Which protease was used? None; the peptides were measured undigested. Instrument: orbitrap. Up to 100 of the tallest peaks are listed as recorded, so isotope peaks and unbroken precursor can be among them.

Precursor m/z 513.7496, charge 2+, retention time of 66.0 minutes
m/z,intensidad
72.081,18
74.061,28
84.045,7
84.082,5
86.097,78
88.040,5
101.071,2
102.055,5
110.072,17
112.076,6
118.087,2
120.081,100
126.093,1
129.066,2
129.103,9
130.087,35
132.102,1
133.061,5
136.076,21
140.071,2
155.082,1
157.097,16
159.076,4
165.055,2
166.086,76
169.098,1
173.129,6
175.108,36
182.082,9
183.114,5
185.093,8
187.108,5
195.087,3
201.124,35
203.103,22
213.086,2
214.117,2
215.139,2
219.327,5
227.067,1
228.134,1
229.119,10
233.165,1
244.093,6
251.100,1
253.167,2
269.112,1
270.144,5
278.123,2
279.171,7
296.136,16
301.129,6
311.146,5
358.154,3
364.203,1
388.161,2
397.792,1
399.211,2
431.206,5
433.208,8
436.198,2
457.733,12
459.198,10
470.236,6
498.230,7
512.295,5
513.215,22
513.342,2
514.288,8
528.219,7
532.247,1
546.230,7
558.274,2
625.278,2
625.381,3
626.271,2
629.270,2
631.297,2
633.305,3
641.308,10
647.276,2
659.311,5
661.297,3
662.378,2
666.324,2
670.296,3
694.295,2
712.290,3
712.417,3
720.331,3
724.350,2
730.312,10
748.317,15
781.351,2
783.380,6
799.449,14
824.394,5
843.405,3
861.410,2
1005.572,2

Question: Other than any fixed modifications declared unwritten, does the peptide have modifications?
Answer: No, none.

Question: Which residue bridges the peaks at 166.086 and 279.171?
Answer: It works out to 113.085, which fits leucine or isoleucine (L/I) (residue mass 113.084).

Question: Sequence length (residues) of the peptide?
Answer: Its length is 9 residues.

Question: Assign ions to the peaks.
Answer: 74.061 = a1+; 86.097 = immonium L/I; 110.072 = immonium H; 120.081 = immonium F; 136.076 = immonium Y; 159.076 = int(TG); 166.086 = y1+; 173.129 = int(SL-CO); 175.108 = a2+; 183.114 = int(SL-H2O); 185.093 = b2-H2O+; 195.087 = int(GH); 201.124 = int(SL); 203.103 = b2+; 278.123 = int(TGH-H2O); 279.171 = y2+; 296.136 = int(TGH); 301.129 = int(HY); 388.161 = int(HYS); 431.206 = b8++; 459.198 = int(TGHY); 470.236 = a5+; 498.230 = b5+; 661.297 = b6+; 666.324 = y5+; 730.312 = b7-H2O+; 824.394 = y7+; 843.405 = b8-H2O+; 861.410 = b8+

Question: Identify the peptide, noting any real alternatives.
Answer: TTTGHYSLF
Conf.: high

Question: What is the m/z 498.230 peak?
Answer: The ion b5+ accounts for m/z 498.230: the first 5 residues (TTTGH), charge 1+.